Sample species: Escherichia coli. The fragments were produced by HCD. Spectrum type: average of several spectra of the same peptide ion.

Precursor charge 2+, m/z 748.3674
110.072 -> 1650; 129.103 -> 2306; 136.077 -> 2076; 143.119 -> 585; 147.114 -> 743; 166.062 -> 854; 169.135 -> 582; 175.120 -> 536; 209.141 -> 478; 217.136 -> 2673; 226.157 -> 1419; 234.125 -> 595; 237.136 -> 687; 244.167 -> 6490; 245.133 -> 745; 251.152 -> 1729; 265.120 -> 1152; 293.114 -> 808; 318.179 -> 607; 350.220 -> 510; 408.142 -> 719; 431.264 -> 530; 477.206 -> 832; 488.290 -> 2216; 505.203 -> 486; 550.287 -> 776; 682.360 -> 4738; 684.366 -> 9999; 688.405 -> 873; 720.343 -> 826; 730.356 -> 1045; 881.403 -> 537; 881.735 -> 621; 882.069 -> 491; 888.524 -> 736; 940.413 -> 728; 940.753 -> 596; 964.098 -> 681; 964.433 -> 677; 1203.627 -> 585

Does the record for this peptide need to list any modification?
Negative.

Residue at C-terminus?
K, lysine.

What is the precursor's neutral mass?
1494.720 Da, calculated as (m/z − 1.00728) × 2.

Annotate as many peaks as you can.
* 147.114 = y1 +K
* 318.179 = y3 +NG
* 431.264 = y4 +I
* 688.405 = y7 +TGV
* 888.524 = y9 +TV
* 1203.627 = y12 +DAE
* 293.114 = b2 +YE
* 408.142 = b3 +D
* 129.103 = y1-H2O
* 265.120 = a2
* 136.077 = imm Y

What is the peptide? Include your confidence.
#1 YEDAETVTGVINGK (99%)

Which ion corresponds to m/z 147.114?
mz=147.114; ion=y1; description=the last residue (K), charge 1+

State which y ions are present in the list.
y1, y3, y4, y7, y9 and y12.

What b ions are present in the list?
b2 and b3.

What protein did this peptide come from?
Small ribosomal subunit protein bS1 (rpsA, P0AG67), residues 102 to 115.